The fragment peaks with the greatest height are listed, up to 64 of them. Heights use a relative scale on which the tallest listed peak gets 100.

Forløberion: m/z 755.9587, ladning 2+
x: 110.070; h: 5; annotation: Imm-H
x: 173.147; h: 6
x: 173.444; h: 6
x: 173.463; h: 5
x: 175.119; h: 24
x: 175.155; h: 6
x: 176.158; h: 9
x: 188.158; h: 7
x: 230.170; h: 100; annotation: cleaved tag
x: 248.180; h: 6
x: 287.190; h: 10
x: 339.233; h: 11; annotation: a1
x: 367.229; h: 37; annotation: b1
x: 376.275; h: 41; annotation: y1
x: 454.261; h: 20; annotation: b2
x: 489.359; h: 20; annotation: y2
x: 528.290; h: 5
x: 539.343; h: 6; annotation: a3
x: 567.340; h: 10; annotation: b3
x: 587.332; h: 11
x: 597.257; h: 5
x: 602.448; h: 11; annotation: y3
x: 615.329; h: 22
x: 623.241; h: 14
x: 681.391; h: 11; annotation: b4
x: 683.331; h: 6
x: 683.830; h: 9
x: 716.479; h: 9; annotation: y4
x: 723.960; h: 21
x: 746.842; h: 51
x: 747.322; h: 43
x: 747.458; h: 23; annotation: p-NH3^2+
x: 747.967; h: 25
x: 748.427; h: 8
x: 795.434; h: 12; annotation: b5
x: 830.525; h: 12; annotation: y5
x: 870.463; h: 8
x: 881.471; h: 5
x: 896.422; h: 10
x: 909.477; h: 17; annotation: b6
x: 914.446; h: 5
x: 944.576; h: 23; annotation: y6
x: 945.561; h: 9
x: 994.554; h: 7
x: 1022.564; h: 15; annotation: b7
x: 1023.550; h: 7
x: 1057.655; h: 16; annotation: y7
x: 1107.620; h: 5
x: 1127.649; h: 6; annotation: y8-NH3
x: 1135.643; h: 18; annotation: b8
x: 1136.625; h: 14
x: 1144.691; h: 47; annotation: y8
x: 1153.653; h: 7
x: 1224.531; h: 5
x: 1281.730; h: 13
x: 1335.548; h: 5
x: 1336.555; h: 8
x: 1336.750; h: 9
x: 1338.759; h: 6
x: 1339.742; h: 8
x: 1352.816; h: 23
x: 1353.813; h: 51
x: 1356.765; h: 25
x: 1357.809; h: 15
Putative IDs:
- [+229.1629]-HSLNNNLLK[+229.1629] (high)
Monoisotopic mass: 1509.9033 Da | Matched intensity: 46% | Precursor neutral mass: 1509.903 Da | Stretches of unproven order: none

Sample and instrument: Sampled organism(s): Arabidopsis thaliana. The protein sample was treated with trypsin for digestion. These are HCD spectra acquired on Q Exactive.